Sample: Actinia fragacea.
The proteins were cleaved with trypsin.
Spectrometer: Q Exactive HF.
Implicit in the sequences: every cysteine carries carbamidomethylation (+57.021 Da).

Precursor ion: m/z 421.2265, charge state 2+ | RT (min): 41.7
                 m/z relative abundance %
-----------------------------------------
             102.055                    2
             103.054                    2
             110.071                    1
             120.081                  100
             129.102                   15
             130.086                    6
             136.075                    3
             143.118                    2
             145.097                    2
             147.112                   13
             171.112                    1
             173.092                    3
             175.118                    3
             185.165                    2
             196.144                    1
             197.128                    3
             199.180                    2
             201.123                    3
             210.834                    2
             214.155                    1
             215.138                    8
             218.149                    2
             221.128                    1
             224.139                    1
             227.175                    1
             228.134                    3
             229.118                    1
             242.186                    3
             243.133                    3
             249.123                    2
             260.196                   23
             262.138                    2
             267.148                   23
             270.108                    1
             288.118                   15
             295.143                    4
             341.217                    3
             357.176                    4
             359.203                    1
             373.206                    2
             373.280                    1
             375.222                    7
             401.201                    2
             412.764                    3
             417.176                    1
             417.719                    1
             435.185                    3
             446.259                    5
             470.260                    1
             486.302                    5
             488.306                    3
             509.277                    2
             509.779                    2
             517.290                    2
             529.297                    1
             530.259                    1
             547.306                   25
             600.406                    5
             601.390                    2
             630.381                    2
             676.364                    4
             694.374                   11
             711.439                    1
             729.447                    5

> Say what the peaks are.
147.112 y1 +K; 260.196 y2 +L; 375.222 y3 +D; 446.259 y4 +A; 547.306 y5 +T; 694.374 y6 +F; 295.143 b2 +FF; 129.102 y1-H2O; 130.086 y1-NH3; 242.186 y2-H2O; 529.297 y5-H2O; 676.364 y6-H2O; 267.148 a2; 145.097 TA-CO internal; 173.092 TA internal; 201.123 DL-CO internal; 221.128 FT-CO internal; 229.118 DL internal; 249.123 FT internal; 270.108 TAD-H2O internal; 288.118 TAD internal; 401.201 TADL internal; 435.185 FTAD internal; 120.081 F immonium

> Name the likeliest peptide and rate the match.
FFTADLK
ID confidence: secure, 99%
Probable co-eluting peptide: LENLILK (2+, m/z 421.77): 243.133 b2; 357.176 b3; 373.280 y3; 470.260 b4; 600.406 y5; 729.447 y6